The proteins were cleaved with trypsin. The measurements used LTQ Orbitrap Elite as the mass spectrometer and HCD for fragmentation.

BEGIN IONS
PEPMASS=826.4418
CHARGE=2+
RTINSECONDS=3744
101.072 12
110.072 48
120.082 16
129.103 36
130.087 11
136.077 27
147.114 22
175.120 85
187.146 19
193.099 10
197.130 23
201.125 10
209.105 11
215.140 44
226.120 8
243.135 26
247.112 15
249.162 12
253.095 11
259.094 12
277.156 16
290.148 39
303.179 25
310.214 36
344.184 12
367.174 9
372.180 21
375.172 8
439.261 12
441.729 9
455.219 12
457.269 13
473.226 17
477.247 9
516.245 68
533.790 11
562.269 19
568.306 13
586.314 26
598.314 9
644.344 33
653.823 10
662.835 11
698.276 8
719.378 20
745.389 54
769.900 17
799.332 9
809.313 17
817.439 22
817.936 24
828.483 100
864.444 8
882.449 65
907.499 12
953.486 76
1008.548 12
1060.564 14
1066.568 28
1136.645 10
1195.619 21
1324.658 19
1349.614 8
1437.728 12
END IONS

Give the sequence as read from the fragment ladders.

The precursor at m/z 826.4418 with charge 2+ has a neutral mass of 1650.869 Da.

y-ion series, C-terminus onward, starting at 19.018 (water plus a proton):
y1 175.120: +156.102 = R
y2 290.148: +115.028 = D
y4 516.245: +226.097 = tentatively E + P, order unknown
y5 644.344: +128.099 = K
y6 745.389: +101.045 = T
y7 882.449: +137.060 = H
y8 953.486: +71.037 = A
y9 1066.568: +113.082 = L/I
y10 1195.619: +129.051 = E
y11 1324.658: +129.039 = E
Delta (MH+ - last y): 327.22 = an open gap

b ladder as read from the N-terminus, with a proton (1.007) as the base:
b2 215.140: +214.133 = tentatively L/I + T, order unknown
b4 457.269: +242.129 = tentatively E + L/I, or K + N, order unknown
b5 586.314: +129.045 = E
b(n) 907.499: +321.185 = an open gap
b(n) 1008.548: +101.049 = T
b(n) 1136.645: +128.097 = K

The complement of y 1324.658 lies 113.09 from b 215.140: L/I

Combined: [214.133]LEELAHTK[226.097]DR. These steps give only the mass of each gap. L stands for leucine or isoleucine, which have the same mass.

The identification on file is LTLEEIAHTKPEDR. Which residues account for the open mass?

- LT: calculated 214.132, observed 214.133
- PE: calculated 226.095, observed 226.097
Whole peptide: calculated 1650.858 Da, measured 1650.869.

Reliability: firm
Fragment assignments: 175.120: y1, 953.486: y8, 516.245: y4, 882.449: y7, 745.389: y6, 110.072: imm H, 215.140: b2, 290.148: y2, 310.214: b3-H2O, 644.344: y5, 1066.568: y9, 586.314: b5, 243.135: internal-LE, 817.936: parent-NH3++, 197.130: b2-H2O, 817.439: parent-H2O++, 372.180: internal-LEE, 1195.619: y10, 719.378: y12++, 187.146: a2, 1324.658: y11, 769.900: y13++, 473.226: internal-TLEE, 457.269: b4, 568.306: b5-H2O, 344.184: internal-TLE, 439.261: b4-H2O, 1008.548: b9, 259.094: internal-EE, 907.499: b8, 209.105: internal-AH, 662.835: y11++, 533.790: y9++, 653.823: y11-H2O++, 1136.645: b10, 441.729: y7++, 598.314: y10++, 477.247: y8++, 864.444: y7-H2O